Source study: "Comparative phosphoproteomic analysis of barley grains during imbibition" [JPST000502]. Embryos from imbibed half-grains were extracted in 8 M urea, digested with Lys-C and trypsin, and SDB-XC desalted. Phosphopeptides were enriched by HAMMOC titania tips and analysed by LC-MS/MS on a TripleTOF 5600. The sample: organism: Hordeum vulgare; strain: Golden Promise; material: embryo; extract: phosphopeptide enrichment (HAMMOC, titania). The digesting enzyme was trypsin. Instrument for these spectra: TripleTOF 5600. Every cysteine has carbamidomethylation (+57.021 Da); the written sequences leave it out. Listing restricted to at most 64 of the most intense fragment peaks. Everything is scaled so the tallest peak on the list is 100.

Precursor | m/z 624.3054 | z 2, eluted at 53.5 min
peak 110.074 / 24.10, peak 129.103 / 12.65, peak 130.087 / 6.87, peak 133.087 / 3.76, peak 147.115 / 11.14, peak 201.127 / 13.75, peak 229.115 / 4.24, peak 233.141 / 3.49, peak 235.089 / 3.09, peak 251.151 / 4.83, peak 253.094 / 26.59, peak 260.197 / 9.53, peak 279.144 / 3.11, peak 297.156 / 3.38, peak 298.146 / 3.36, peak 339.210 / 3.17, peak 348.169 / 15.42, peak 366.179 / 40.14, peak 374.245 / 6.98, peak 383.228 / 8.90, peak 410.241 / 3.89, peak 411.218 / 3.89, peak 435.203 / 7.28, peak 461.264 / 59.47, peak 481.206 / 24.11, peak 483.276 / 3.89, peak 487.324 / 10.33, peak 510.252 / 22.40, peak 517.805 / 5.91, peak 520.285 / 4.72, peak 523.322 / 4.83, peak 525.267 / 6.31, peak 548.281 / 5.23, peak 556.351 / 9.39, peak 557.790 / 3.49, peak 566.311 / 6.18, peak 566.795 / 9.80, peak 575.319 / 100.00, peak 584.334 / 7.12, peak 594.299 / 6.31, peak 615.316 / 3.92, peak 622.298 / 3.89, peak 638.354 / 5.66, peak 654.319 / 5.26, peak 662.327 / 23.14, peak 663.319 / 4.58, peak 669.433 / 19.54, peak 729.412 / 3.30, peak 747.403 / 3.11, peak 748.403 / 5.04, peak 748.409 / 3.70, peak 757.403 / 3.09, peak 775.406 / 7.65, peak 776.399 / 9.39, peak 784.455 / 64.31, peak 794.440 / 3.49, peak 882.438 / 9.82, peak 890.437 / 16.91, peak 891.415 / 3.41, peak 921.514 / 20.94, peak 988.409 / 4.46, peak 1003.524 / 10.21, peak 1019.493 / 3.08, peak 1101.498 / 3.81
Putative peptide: DIHDIS(+79.97)LNLK, 99%
Formula: C51H87N14O20P
Observed mass: 1246.596 Da
Residues the ladder does not order: none
Peak labels:
110.074 imm H
129.103 y1-H2O+
130.087 y1-NH3+
147.115 y1+
201.127 a2+
229.115 b2+
251.151 IH internal
253.094 HD internal
260.197 y2+
348.169 b3-H2O+
366.179 b3+
374.245 y3+
461.264 y8-H3PO4++
481.206 b4+
487.324 y4+
510.252 y8++
517.805 y9-H3PO4++
556.351 y5-H3PO4+
557.790 y9-H2O++
566.795 y9++
575.319 precursor-H3PO4++
594.299 b5+
654.319 y5+
663.319 b6-H3PO4+
669.433 y6-H3PO4+
776.399 b7-H3PO4+
784.455 y7-H3PO4+
882.438 y7+
890.437 b8-H3PO4+
921.514 y8-H3PO4+
988.409 b8+
1003.524 b9-H3PO4+
1019.493 y8+
1101.498 b9+